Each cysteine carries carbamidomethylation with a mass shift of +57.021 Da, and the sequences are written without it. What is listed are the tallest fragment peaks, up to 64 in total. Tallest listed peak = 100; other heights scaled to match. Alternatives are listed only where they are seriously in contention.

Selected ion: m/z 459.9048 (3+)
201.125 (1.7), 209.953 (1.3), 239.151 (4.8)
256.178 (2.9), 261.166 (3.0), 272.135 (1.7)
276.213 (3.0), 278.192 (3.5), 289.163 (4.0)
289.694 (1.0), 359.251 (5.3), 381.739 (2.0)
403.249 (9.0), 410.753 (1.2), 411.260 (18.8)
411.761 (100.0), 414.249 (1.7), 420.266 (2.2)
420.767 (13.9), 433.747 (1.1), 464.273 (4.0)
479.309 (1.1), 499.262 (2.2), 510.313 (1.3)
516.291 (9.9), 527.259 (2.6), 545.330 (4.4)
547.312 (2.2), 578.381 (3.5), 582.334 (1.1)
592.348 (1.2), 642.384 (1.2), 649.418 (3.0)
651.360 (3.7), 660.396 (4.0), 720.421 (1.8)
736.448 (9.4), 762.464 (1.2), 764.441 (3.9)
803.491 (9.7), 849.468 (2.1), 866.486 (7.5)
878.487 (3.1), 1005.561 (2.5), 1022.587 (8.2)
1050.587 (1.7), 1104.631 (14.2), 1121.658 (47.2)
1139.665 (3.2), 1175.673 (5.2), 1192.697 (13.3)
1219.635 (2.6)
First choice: SAVRPAS[Phospho]LNLNR (prob. 99%)
Modifications: phosphorylation on S7
Elemental formula: C54H97N20O20P
Precursor mass error: +0.0 ppm
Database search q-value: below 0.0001
Ion assignments:
y10-H3PO4 1121.658
y11-H3PO4 1192.697
y4 516.291
y9-H3PO4 1022.587
y8-H3PO4 866.486
y2 289.163
b8-H3PO4 764.441
b7-H3PO4 651.360
b9-H3PO4 878.487
y10 1219.635
y4-NH3 499.262
y2-NH3 272.135
b4 414.249
y8-H3PO4(2+) 433.747
b6 582.334

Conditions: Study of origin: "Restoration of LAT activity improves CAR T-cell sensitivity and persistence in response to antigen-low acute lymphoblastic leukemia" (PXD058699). This sample is of Homo sapiens origin. For digestion, trypsin was used. The measurements were made on Q Exactive HF-X. These are deconvoluted peaks, so an ion of higher charge, the precursor included, can appear at its 1+ m/z.